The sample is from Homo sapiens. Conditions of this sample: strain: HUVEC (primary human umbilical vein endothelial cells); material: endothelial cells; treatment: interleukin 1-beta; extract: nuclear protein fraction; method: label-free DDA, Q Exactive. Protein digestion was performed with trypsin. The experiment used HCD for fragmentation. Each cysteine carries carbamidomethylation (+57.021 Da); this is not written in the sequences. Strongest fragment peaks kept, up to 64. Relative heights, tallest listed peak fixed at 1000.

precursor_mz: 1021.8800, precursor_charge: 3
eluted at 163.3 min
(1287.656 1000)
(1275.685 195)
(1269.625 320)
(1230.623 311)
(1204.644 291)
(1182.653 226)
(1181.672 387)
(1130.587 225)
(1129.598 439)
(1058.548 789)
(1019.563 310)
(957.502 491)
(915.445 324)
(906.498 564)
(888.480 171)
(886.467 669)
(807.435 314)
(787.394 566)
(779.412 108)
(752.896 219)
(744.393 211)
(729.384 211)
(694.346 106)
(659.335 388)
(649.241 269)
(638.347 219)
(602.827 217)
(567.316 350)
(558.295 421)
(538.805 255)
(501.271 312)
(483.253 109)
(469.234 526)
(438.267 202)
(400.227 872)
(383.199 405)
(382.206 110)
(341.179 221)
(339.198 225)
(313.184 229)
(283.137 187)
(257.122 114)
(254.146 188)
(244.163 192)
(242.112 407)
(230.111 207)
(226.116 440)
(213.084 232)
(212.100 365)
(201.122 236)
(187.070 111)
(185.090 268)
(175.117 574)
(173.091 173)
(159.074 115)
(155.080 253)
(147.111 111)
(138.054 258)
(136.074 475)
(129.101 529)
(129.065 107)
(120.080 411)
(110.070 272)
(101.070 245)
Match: SPGVQPQLVLGGAAQTASLGTATAVQTGTPQR as its M+1 isotope
Chance of being right: 0.90
Other contenders: none close
Mods: none | Calculated monoisotopic mass: 3061.6156 Da | Backbone bonds with an ion: 22 of 31 | Source protein: Transcription initiation factor TFIID subunit 4 (TAF4, O00268)
Fragment ions: 175.117 is y1; 400.227 is y3; 501.271 is y4; 558.295 is y5; 659.335 is y6; 787.394 is y7; 886.467 is y8; 957.502 is y9; 1058.548 is y10; 1129.598 is y11; 1230.623 is y12; 1287.656 is y13; 744.393 is y15(2+); 185.090 is b2; 242.112 is b3; 341.179 is b4; 469.234 is b5; 694.346 is b7; 807.435 is b8; 906.498 is b9; 1204.644 is b13; 1275.685 is b14; 383.199 is y3-17; 1269.625 is y13-18; 888.480 is b9-18; 313.184 is a4; 129.065 is int(GA); 155.080 is int(PG); 159.074 is int(AS); 173.091 is int(TA); 201.122 is int(SL); 212.100 is int(QT-18); 226.116 is int(QP); 230.111 is int(QT); 254.146 is int(PGV); 257.122 is int(GGAA); 339.198 is int(PQL); 382.206 is int(PGVQ); 438.267 is int(PQLV); 101.070 is Q immonium